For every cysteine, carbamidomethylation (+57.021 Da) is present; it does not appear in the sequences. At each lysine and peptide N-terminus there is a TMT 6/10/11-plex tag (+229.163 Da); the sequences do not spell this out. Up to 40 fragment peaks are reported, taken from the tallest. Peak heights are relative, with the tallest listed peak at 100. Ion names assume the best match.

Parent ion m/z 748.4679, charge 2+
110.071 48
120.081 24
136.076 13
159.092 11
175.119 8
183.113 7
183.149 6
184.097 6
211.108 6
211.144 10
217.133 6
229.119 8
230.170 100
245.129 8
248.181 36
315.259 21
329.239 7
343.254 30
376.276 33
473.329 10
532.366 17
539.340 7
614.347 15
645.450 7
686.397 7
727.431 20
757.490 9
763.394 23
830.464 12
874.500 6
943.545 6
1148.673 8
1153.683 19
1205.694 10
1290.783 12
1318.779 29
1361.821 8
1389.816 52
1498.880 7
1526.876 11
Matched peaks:
376.276	y1 +K
539.340	y2 +Y
830.464	y5 +SGF
943.545	y6 +I
1153.683	y8 +PL
343.254	b1 +L
315.259	a1
120.081	F immonium
136.076	Y immonium
230.170	whole tag
ID: LPLISGFYK 99%
Modifications: only the fixed ones
Elemental formula: C68[13C]8H120N12[15N]2O16
Precursor error: -0.2 ppm
Matched intensity: 39%
Cleavages seen: 5 of 8
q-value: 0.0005
From protein: DNA-dependent protein kinase catalytic subunit (PRKDC, P78527)
Stretches of unproven order: P2-L3, S5-F7

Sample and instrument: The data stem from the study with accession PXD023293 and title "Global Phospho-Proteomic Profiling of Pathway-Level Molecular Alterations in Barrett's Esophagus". Species sampled: Homo sapiens. Sample conditions: material: esophageal biopsy; multiplexed: Barrett's esophagus, paired adjacent normal and non-Barrett's control biopsies. Cleavage enzyme: trypsin. Mass spectrometer: Q Exactive HF-X. Fragments with a clear isotope pattern were recalculated as singly charged ions.